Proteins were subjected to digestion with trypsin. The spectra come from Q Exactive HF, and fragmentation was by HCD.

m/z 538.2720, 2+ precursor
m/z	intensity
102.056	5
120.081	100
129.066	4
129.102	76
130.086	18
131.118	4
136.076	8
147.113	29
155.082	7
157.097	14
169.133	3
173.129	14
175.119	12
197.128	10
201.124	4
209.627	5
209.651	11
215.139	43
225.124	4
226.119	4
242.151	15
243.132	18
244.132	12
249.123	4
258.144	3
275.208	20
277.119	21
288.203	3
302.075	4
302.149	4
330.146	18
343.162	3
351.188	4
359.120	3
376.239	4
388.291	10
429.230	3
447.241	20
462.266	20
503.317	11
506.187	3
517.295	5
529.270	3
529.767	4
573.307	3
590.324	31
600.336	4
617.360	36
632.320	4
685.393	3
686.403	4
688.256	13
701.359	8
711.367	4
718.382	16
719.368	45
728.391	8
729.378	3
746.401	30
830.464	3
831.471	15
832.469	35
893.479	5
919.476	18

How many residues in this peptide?
The peptide has 9 residues.

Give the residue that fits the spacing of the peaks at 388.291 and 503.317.
Gap of 115.026 observed, consistent with residue mass 115.027 for aspartate (D).

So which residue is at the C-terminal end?
Lysine (K)

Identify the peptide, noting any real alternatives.
  [-17.0265]-QAFENDIKK (0.99)

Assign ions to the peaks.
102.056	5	Imm-E
120.081	100	Imm-F
129.066	4	?
129.102	76	y1-H2O
130.086	18	y1-NH3
131.118	4	?
136.076	8	?
147.113	29	y1
155.082	7	a2
157.097	14	?
169.133	3	?
173.129	14	?
175.119	12	?
197.128	10	?
201.124	4	?
209.627	5	?
209.651	11	?
215.139	43	?
225.124	4	?
226.119	4	?
242.151	15	?
243.132	18	?
244.132	12	?
249.123	4	?
258.144	3	?
275.208	20	y2
277.119	21	?
288.203	3	?
302.075	4	?
302.149	4	a3
330.146	18	b3
343.162	3	internal NDI
351.188	4	?
359.120	3	internal END
376.239	4	?
388.291	10	y3
429.230	3	?
447.241	20	y7^2
462.266	20	?
503.317	11	y4
506.187	3	internal FEND
517.295	5	?
529.270	3	prec-H2O^2
529.767	4	prec-NH3^2
573.307	3	?
590.324	31	?
600.336	4	y5-NH3
617.360	36	y5
632.320	4	?
685.393	3	?
686.403	4	?
688.256	13	b6
701.359	8	?
711.367	4	?
718.382	16	?
719.368	45	?
728.391	8	y6-H2O
729.378	3	y6-NH3
746.401	30	y6
830.464	3	?
831.471	15	?
832.469	35	?
893.479	5	y7
919.476	18	?

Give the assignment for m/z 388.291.
Assignment for m/z 388.291: y3, i.e. the last 3 residues (IKK), charge 1+.

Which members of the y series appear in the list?
y1, y2, y3, y4, y5, y6 and y7.